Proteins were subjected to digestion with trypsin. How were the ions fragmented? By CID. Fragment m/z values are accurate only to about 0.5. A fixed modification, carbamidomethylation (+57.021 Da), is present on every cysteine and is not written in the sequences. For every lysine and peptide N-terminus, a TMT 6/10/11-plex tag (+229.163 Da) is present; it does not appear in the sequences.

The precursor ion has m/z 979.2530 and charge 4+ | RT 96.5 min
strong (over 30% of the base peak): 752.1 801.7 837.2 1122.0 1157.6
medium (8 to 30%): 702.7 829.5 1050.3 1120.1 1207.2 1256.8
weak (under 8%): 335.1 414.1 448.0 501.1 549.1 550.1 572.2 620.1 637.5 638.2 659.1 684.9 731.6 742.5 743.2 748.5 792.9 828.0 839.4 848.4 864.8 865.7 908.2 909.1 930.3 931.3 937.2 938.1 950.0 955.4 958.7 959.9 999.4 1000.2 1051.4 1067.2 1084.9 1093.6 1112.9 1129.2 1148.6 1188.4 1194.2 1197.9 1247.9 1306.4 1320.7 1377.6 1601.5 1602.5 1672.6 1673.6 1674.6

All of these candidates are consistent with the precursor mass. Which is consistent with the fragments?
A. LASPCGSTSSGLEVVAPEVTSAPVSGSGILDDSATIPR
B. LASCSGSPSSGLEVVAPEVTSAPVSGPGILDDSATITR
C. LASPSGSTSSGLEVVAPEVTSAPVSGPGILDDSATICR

Best fit: C
b and y ions matched to peaks: 8 for A, 3 for B and 22 for C.

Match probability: 99%
Matched peaks:
  335.1 y2
  414.1 b2
  501.1 b3
  549.1 y4
  550.1 y4 13C
  620.1 y5
  659.1 y12^2
  702.7 b13^2
  752.1 b14^2
  801.7 b15^2
  829.5 y16^2 or b7
  837.2 b16^2
  864.8 y17^2
  908.2 y18^2
  930.3 b8
  937.2 y8
  938.1 y8 13C
  958.7 y19^2
  1050.3 y9
  1051.4 y9 13C
  1120.1 b22-H2O^2
  1122.0 y22^2
  1129.2 b22^2
  1157.6 y23^2
  1320.7 y26^2
  1601.5 b15
  1672.6 b16
  1673.6 b16 13C